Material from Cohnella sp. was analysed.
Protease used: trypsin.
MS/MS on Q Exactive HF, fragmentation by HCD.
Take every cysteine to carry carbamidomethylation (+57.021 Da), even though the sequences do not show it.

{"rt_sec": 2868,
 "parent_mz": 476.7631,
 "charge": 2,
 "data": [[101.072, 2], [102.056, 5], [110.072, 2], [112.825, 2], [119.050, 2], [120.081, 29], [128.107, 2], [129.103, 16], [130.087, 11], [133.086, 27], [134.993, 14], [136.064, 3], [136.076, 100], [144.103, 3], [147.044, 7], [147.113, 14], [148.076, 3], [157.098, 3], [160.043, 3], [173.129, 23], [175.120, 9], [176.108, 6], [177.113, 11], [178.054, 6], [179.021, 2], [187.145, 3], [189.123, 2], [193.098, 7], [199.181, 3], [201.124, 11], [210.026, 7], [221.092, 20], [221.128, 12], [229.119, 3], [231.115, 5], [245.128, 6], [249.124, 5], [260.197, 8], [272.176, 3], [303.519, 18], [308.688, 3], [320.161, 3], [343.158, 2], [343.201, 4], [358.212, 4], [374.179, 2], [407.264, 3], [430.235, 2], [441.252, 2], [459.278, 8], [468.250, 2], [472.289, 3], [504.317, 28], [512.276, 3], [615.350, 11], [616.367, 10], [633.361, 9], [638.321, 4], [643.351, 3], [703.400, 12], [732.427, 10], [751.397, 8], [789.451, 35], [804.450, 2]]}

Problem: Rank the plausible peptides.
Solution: YGVEPFIK (0.99)

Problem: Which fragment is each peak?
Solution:
| m/z | ion |
|---|---|
| 147.113 | y1 |
| 260.197 | y2 |
| 407.264 | y3 |
| 504.317 | y4 |
| 633.361 | y5 |
| 732.427 | y6 |
| 789.451 | y7 |
| 221.092 | b2 |
| 320.161 | b3 |
| 129.103 | y1-H2O |
| 130.087 | y1-NH3 |
| 615.350 | y5-H2O |
| 193.098 | a2 |
| 468.250 | prec-NH3++ |
| 157.098 | int GV |
| 201.124 | int VE-CO |
| 229.119 | int VE |
| 245.128 | int PF |
| 358.212 | int PFI |
| 102.056 | E immonium |
| 120.081 | F immonium |
| 136.076 | Y immonium |

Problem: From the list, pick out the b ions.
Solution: b2 and b3.

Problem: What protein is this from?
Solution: Isoleucine--tRNA ligase (ileS, A0ABT6TJS1, Cohnella hashimotonis), residues 110 to 117.

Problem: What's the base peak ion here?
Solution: The signal at m/z 136.076 corresponds to Y immonium, namely the immonium ion of tyrosine.

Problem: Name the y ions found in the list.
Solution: y1, y2, y3, y4, y5, y6 and y7.